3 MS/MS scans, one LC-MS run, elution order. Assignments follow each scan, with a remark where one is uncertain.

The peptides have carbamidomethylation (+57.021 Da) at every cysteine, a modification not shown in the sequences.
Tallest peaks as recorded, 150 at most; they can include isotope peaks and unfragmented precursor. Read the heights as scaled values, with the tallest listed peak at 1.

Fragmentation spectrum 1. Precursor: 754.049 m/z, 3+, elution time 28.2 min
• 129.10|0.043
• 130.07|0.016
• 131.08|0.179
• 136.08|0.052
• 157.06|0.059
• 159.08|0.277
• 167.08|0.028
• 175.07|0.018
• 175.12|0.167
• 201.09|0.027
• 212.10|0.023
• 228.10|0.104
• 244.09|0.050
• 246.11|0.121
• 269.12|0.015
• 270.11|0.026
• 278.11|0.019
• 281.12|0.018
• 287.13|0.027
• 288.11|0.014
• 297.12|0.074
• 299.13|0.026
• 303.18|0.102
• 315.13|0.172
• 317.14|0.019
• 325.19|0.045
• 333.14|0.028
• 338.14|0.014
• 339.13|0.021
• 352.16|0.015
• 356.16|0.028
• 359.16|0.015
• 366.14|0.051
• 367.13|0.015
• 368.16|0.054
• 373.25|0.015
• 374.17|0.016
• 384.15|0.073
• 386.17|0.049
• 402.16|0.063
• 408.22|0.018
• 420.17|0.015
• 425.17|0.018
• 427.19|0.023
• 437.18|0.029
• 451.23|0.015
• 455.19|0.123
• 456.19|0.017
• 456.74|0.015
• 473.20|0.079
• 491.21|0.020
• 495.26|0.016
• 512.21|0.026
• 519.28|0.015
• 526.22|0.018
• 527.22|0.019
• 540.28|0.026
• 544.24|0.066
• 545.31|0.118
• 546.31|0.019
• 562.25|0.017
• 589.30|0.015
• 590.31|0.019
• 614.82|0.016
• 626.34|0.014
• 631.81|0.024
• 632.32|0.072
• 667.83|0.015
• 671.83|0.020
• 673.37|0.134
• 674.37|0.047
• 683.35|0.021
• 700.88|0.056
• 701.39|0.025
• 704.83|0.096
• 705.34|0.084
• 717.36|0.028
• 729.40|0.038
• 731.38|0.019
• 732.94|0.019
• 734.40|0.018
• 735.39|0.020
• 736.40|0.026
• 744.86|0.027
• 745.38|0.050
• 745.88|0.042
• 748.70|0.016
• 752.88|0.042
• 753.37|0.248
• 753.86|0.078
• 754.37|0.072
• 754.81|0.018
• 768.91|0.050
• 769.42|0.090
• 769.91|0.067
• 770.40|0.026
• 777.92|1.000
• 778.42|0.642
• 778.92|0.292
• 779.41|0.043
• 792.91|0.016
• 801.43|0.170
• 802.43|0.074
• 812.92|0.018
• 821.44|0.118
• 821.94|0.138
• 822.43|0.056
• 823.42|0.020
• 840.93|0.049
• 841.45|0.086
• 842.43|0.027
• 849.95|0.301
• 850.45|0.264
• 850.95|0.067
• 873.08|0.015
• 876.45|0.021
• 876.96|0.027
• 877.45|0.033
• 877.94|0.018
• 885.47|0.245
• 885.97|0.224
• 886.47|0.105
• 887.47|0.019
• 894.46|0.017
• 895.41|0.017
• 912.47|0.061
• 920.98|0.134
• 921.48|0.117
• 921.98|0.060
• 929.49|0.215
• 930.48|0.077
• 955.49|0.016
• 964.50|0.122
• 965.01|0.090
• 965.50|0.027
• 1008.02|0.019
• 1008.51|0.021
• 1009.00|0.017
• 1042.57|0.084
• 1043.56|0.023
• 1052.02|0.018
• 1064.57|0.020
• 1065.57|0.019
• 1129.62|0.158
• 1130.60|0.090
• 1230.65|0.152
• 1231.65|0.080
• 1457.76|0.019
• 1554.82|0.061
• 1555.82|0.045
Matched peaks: 1129.62 [y9]; 1230.65 [y10 +T]; 700.88 [y12++ +GL]; 729.40 [y13++ +G]; 1554.82 [y14 +P]; 777.92 [y14++]; 821.44 [y15++ +S]; 849.95 [y16++ +G]; 885.47 [y17++ +A]; 920.98 [y18++ +A]; 964.50 [y19++ +S]; 1008.02 [y20++ +S]; 159.08 [b2 +SA]; 246.11 [b3 +S]; 333.14 [b4 +S]; 420.17 [b5 +S]; 491.21 [b6 +A]; 562.25 [b7 +A]; 456.74 [y7-NH3++]; 768.91 [y14-H2O++]; 769.42 [y14-NH3++]; 812.92 [y15-NH3++]; 840.93 [y16-H2O++]; 841.45 [y16-NH3++]; 876.45 [y17-H2O++]; 876.96 [y17-NH3++]; 912.47 [y18-NH3++]; 955.49 [y19-H2O++]; 228.10 [b3-H2O]; 315.13 [b4-H2O]; 402.16 [b5-H2O]; 473.20 [b6-H2O]; 544.24 [b7-H2O]; 131.08 [a2]; 157.06 [internal-SS-H2O]; 175.07 [internal-SS]; 212.10 [internal-PGG]; 287.13 [internal-SAAG]; 299.13 [internal-GSPG]; 317.14 [internal-SSAA]; 325.19 [internal-PGGL]; 386.17 [internal-QQ(+0.98)Q]; 701.39 [y12++ isotope]; 778.42 [y14++ isotope]; 778.92 [y14++ 2nd isotope]; 821.94 [y15++ isotope]; 850.45 [y16++ isotope]; 850.95 [y16++ 2nd isotope]; 885.97 [y17++ isotope]; 886.47 [y17++ 2nd isotope]; 921.48 [y18++ isotope]; 921.98 [y18++ 2nd isotope]; 965.01 [y19++ isotope]; 965.50 [y19++ 2nd isotope]; 1008.51 [y20++ isotope]; 1231.65 [y10 isotope]; 1555.82 [y14 isotope]
Best hit: SASSSAAGSPGGLTSLQQ(+0.98)QKQRL, very low; or SASSSAAGSPGGLTSLQQQKQ(+0.98)RL, very low; or SASSSAAGSPGGLTSLQQQ(+0.98)KQRL, very low; or SASSSAAGSPGGLTSLQ(+0.98)QQKQRL, very low
Same sequence; the site is what is uncertain.
Precursor neutral mass: 2259.125 Da

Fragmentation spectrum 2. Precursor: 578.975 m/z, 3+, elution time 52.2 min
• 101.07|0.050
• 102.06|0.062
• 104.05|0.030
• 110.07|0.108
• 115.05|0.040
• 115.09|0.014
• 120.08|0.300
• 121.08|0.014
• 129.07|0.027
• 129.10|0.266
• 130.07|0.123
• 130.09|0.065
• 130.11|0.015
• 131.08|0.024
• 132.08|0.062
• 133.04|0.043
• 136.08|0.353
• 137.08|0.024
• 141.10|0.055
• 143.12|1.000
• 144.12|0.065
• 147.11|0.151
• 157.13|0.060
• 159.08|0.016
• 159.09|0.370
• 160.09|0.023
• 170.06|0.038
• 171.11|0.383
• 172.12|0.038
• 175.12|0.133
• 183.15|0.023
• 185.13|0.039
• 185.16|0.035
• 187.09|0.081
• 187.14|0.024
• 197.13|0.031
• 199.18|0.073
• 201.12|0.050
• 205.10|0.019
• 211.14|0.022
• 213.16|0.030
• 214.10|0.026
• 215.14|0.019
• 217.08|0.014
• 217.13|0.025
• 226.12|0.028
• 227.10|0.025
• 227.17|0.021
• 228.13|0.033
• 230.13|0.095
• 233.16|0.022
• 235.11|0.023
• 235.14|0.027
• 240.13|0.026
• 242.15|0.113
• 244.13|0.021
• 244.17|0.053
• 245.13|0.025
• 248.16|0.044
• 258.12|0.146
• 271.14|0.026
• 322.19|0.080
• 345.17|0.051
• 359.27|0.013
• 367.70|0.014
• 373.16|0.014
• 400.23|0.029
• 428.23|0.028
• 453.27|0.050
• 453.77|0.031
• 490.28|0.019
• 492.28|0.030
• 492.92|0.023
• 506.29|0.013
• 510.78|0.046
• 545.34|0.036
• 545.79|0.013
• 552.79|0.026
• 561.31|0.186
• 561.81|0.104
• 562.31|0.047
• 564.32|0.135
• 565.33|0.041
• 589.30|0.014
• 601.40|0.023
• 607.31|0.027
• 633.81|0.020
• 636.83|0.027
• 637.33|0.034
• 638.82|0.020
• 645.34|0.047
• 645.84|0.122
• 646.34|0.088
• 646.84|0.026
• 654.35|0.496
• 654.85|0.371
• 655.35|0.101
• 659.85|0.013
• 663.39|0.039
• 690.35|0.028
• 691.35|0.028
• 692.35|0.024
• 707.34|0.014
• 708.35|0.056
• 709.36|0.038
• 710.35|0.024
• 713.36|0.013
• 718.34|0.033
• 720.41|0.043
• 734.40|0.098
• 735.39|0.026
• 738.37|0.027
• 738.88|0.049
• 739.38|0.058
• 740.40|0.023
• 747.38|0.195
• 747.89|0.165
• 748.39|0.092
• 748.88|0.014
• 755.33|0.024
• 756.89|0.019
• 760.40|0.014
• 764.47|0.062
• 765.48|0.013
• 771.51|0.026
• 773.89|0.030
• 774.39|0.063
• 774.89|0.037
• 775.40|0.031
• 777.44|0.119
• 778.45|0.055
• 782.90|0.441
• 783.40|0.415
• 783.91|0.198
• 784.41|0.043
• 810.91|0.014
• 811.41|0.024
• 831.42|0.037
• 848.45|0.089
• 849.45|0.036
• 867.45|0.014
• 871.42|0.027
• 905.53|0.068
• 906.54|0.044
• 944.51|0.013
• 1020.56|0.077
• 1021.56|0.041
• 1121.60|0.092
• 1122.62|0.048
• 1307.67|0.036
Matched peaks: 564.32 [y4]; 663.39 [y5 +V]; 777.44 [y6 +N]; 905.53 [y7 +K]; 453.27 [y7++]; 1020.56 [y8 +D]; 510.78 [y8++]; 1121.60 [y9 +T]; 561.31 [y9++]; 654.35 [y10++ +W]; 747.38 [y11++ +W]; 782.90 [y12++ +A]; 171.11 [b2 +GI]; 242.15 [b3 +A]; 428.23 [b4 +W]; 115.05 [y1-H2O]; 760.40 [y6-NH3]; 552.79 [y9-NH3++]; 645.34 [y10-H2O++]; 645.84 [y10-NH3++]; 738.37 [y11-H2O++]; 738.88 [y11-NH3++]; 773.89 [y12-H2O++]; 774.39 [y12-NH3++]; 143.12 [a2]; 400.23 [a4]; 157.13 [internal-IA-CO]; 185.13 [internal-IA]; 217.08 [internal-TD]; 230.13 [internal-AW-CO]; 244.13 [internal-DK]; 258.12 [internal-AW]; 345.17 [internal-WW-CO]; 373.16 [internal-WW]; 120.08 [Imm-F]; 159.09 [Imm-W]; 121.08 [Imm-F isotope]; 144.12 [a2 isotope]; 160.09 [Imm-W isotope]; 172.12 [b2 isotope]; 453.77 [y7++ isotope]; 561.81 [y9++ isotope]; 562.31 [y9++ 2nd isotope]; 565.33 [y4 isotope]; 646.34 [y10-NH3++ isotope]; 646.84 [y10-NH3++ 2nd isotope]; 654.85 [y10++ isotope]; 655.35 [y10++ 2nd isotope]; 739.38 [y11-NH3++ isotope]; 747.89 [y11++ isotope]; 748.39 [y11++ 2nd isotope]; 748.88 [y11++ 3rd isotope]; 774.89 [y12-NH3++ isotope]; 775.40 [y12-NH3++ 2nd isotope]; 778.45 [y6 isotope]; 783.40 [y12++ isotope]; 783.91 [y12++ 2nd isotope]; 784.41 [y12++ 3rd isotope]; 1021.56 [y8 isotope]
Best hit: GIAWWTDKNVKFRN, very high
PTMs: none
Precursor neutral mass: 1733.903 Da

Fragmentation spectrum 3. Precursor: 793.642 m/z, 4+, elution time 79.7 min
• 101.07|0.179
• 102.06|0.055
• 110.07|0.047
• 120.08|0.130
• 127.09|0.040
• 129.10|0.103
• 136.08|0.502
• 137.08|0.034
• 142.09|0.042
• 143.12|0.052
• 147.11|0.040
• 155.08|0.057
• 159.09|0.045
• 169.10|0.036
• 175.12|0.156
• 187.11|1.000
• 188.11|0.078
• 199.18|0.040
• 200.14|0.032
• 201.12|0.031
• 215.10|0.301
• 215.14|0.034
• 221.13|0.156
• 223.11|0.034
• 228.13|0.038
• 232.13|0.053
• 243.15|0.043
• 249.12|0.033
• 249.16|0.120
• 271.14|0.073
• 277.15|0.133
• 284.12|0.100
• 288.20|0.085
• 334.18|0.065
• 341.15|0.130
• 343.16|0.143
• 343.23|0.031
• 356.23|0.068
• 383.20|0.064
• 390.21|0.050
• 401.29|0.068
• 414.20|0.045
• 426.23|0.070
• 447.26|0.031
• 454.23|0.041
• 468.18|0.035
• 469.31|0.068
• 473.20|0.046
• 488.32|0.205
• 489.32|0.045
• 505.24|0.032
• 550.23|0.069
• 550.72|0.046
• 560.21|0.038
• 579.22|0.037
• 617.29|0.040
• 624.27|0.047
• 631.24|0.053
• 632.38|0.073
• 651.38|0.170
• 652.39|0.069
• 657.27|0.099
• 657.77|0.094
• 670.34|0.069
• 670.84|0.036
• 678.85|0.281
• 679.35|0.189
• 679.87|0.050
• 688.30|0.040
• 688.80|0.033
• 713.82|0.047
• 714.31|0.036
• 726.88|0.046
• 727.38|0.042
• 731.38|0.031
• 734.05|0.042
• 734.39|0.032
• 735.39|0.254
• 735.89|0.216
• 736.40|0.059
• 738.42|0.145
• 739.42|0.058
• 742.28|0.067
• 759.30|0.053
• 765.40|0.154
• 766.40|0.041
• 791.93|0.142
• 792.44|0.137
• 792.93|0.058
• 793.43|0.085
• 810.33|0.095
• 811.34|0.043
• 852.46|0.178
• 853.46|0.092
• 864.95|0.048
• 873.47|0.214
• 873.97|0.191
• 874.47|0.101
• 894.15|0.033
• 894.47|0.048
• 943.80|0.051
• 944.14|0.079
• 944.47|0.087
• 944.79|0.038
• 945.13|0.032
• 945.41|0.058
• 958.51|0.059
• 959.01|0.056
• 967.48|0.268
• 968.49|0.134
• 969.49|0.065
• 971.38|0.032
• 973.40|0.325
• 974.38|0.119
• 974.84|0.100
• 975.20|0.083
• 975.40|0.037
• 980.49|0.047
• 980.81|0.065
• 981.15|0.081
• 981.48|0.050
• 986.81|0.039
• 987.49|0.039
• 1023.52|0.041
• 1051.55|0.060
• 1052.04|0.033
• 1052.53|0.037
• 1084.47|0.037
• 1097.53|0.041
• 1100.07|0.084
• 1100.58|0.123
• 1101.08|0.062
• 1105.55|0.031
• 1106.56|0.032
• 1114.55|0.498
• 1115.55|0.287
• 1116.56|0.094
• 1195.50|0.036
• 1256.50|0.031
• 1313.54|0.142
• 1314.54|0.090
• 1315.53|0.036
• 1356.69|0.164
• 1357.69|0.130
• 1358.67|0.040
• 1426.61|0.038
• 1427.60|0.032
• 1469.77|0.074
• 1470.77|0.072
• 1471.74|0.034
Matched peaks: 852.46 [y7]; 1356.69 [y11]; 678.85 [y11++]; 1469.77 [y12 +L]; 735.39 [y12++]; 791.93 [y13++ +L]; 873.47 [y14++ +Y]; 958.51 [y16++ +GI]; 1051.55 [y18++ +GE]; 1100.07 [y19++ +P]; 943.80 [y25+++]; 215.10 [b2 +DV]; 343.16 [b3 +Q]; 414.20 [b4 +A]; 810.33 [b8]; 973.40 [b9 +Y]; 1256.50 [b12 +PGE]; 1313.54 [b13 +G]; 657.27 [b13++]; 1426.61 [b14 +I]; 713.82 [b14++]; 670.34 [y11-NH3++]; 726.88 [y12-NH3++]; 864.95 [y14-NH3++]; 187.11 [a2]; 127.09 [internal-PG-CO]; 155.08 [internal-PG]; 200.14 [internal-VQ-CO]; 201.12 [internal-SL]; 228.13 [internal-VQ]; 249.16 [internal-IY-CO]; 277.15 [internal-IY]; 284.12 [internal-PGE]; 334.18 [internal-GIY]; 341.15 [internal-PGEG]; 447.26 [internal-GIYL]; 454.23 [internal-PGEGI]; 505.24 [internal-KFDN]; 617.29 [internal-PGEGIY]; 101.07 [Imm-Q]; 102.06 [Imm-E]; 110.07 [Imm-H]; 120.08 [Imm-F]; 136.08 [Imm-Y]; 137.08 [Imm-Y isotope]; 188.11 [a2 isotope]; 657.77 [b13++ isotope]; 670.84 [y11-NH3++ isotope]; 679.35 [y11++ isotope]; 727.38 [y12-NH3++ isotope]; 735.89 [y12++ isotope]; 792.44 [y13++ isotope]; 811.34 [b8 isotope]; 853.46 [y7 isotope]; 873.97 [y14++ isotope]; 874.47 [y14++ 2nd isotope]; 944.14 [y25+++ isotope]; 944.47 [y25+++ 2nd isotope]; 944.79 [y25+++ 3rd isotope]; 959.01 [y16++ isotope]; 1100.58 [y19++ isotope]; 1101.08 [y19++ 2nd isotope]; 1314.54 [b13 isotope]; 1315.53 [b13 2nd isotope]; 1357.69 [y11 isotope]; 1470.77 [y12 isotope]
Best hit: DVQAGSHDYPGEGIYLLKFDNSYSLLRN, high
PTMs: none
Precursor neutral mass: 3170.539 Da

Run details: The biological source of the sample is Homo sapiens. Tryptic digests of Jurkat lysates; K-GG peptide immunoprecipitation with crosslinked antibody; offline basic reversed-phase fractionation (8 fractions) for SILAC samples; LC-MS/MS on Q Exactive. The method of fragmentation was HCD.